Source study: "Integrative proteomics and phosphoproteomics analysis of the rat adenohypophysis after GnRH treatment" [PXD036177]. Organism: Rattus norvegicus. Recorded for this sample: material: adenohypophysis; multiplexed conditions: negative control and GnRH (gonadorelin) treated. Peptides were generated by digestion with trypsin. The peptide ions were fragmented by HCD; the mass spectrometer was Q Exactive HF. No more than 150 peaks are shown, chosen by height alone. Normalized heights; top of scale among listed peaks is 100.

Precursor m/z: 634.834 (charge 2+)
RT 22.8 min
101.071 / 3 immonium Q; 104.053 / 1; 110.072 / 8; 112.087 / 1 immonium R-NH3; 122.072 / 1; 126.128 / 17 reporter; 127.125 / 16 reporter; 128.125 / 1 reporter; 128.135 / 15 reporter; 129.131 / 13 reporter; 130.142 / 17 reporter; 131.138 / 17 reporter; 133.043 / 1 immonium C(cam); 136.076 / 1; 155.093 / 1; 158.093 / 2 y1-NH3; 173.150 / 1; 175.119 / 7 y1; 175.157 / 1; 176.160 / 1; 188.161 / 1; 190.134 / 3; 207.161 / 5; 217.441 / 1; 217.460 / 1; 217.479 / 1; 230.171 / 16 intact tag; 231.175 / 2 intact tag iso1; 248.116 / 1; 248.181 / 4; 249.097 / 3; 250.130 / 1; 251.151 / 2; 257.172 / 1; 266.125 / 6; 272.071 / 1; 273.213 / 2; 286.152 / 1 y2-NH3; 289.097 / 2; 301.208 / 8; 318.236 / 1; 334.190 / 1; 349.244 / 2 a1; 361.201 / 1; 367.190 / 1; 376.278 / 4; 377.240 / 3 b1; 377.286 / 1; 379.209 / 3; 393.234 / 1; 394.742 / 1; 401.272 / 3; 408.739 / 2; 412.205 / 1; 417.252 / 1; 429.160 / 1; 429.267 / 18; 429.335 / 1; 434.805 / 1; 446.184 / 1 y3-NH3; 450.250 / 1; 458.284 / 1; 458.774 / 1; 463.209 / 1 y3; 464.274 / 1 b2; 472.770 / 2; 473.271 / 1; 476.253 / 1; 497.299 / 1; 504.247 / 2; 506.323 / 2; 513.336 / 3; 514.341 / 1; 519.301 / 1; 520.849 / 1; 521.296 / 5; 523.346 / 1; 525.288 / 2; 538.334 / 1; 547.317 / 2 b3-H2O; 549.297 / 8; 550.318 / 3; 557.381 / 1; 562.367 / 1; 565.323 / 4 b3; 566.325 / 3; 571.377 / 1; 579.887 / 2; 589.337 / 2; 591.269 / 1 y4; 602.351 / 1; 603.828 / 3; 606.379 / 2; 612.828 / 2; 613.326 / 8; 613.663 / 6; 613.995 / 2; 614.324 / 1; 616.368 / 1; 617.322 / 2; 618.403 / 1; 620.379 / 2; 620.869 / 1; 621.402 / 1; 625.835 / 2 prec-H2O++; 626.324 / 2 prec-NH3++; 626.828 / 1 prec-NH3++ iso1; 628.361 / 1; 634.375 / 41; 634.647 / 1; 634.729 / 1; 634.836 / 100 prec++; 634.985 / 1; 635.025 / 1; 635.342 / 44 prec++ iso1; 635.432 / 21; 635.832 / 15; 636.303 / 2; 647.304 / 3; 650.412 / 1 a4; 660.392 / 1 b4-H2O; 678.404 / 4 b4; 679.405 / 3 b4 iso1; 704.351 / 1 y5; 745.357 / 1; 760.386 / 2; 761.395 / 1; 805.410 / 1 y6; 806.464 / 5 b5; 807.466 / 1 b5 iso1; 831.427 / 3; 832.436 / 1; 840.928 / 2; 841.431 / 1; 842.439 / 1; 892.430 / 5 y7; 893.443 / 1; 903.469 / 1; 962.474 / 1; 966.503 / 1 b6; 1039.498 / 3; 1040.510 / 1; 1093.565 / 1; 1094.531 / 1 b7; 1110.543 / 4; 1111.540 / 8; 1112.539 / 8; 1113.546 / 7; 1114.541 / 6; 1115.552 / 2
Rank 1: (tmt)-FSTIQC(cam)QR, 99%
Formula: C51[13C]4H90N15[15N]O16S
Calculated mass: 1267.6546 Da
Share of listed intensity explained: 50%
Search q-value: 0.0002
Source protein: Myosin phosphatase Rho interacting protein (Mprip, A0A0G2JUR5)
Position in protein: 1323-1330
Precursor neutral mass: 1267.653 Da
Order taken from the database: none